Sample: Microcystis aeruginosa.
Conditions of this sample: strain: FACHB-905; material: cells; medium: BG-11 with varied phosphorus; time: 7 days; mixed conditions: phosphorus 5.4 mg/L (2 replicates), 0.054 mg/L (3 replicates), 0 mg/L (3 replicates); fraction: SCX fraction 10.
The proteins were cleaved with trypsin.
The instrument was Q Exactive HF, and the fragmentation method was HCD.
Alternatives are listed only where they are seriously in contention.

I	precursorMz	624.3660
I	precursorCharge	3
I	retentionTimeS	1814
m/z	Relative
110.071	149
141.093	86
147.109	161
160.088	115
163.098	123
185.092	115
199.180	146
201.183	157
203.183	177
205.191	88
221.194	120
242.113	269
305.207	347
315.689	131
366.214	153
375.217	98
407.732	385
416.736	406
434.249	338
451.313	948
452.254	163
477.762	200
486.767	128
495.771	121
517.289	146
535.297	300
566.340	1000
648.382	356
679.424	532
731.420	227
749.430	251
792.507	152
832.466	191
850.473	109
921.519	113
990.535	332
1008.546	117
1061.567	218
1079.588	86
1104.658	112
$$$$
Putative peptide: (itraq8)-ETLTTASALIDK(itraq8) 0.99
Mass error: -5.9 ppm
Share of listed intensity explained: 63%
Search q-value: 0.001
Species: Microcystis aeruginosa
Measured neutral mass: 1870.076 Da
Fragment assignments:
305.207 → cleaved tag
434.249 → b1
451.313 → y1
517.289 → b2-H2O
535.297 → b2
566.340 → y2
648.382 → b3
679.424 → y3
731.420 → b4-H2O
749.430 → b4
792.507 → y4
832.466 → b5-H2O
850.473 → b5
921.519 → b6
990.535 → b7-H2O
1008.546 → b7
1061.567 → b8-H2O
1079.588 → b8
1104.658 → y8-H2O